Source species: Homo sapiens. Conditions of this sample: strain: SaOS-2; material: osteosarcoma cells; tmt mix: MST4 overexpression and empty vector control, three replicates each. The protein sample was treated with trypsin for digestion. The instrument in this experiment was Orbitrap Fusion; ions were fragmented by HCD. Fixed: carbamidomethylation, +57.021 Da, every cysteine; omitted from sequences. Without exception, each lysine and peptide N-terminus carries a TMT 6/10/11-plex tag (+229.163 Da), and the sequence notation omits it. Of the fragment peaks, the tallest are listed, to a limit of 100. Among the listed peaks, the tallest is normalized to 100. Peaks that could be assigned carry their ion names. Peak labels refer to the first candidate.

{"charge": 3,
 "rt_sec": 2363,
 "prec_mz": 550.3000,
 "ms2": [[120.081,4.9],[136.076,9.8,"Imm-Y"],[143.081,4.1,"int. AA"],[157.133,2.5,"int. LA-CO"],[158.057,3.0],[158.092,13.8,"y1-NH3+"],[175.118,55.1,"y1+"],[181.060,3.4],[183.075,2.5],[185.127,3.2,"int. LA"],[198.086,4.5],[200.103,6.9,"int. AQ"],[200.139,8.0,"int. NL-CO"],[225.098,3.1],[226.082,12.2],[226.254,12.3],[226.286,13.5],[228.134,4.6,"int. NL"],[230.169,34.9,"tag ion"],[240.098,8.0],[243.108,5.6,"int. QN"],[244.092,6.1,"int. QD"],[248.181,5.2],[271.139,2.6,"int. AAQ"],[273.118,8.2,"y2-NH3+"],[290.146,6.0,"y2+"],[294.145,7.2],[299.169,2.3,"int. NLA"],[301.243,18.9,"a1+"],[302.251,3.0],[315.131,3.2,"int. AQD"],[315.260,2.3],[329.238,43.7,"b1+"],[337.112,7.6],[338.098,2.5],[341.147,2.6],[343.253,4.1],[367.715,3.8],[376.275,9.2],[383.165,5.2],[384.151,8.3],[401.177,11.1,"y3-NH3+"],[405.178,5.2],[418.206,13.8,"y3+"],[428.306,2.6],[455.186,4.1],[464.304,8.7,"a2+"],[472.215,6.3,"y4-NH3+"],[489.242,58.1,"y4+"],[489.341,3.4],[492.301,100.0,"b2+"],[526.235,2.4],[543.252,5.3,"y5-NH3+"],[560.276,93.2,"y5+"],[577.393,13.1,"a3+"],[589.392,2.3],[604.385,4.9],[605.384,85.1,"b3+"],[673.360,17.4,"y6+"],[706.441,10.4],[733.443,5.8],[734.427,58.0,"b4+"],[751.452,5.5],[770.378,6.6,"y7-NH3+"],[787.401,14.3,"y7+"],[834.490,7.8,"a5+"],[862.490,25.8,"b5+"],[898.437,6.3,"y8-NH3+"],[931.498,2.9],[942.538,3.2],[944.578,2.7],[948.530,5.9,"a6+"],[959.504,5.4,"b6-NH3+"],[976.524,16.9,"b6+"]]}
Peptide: VYLEQNLAAQDR - 0.99
Molecular formula: C69[13C]4H118N19[15N]O23 | Precursor mass error: -0.1 ppm | Intensity explained: 81% | Bonds covered: 11 of 11 | Protein's organism: Homo sapiens | Measured neutral mass: 1647.878 Da | Order not shown by the fragments: none